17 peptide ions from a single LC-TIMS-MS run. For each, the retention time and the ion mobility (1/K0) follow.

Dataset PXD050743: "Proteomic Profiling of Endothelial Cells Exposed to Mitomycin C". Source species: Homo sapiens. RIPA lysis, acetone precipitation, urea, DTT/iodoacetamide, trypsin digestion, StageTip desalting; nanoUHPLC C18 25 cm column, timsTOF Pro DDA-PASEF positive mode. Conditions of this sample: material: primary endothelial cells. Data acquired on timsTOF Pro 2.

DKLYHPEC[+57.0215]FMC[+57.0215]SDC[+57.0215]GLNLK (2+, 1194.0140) RT 34.9 min; 1/K0 = 1.226
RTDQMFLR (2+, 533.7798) RT 16.0 min; 1/K0 = 0.867
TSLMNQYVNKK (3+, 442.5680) RT 14.5 min; 1/K0 = 0.709
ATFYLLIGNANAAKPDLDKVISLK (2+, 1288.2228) RT 55.5 min; 1/K0 = 1.414
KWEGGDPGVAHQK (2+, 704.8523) RT 7.6 min; 1/K0 = 0.959
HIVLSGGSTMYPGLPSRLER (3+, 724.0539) RT 33.7 min; 1/K0 = 0.983
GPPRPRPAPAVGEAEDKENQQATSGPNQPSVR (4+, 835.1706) RT 12.3 min; 1/K0 = 0.914
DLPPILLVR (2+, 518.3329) RT 53.8 min; 1/K0 = 0.849
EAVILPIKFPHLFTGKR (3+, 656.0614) RT 49.8 min; 1/K0 = 0.916
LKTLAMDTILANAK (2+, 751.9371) RT 38.0 min; 1/K0 = 1.044
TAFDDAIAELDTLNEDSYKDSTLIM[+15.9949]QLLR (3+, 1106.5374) RT 63.1 min; 1/K0 = 1.098
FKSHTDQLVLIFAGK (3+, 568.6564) RT 38.6 min; 1/K0 = 0.829
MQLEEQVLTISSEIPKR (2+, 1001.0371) RT 47.7 min; 1/K0 = 1.258
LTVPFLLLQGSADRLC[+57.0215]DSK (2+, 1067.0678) RT 57.4 min; 1/K0 = 1.269
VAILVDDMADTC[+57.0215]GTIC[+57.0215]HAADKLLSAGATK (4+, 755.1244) RT 56.3 min; 1/K0 = 0.951
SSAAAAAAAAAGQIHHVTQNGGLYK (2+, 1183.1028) RT 30.9 min; 1/K0 = 1.433
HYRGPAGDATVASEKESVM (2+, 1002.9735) RT 14.8 min; 1/K0 = 1.132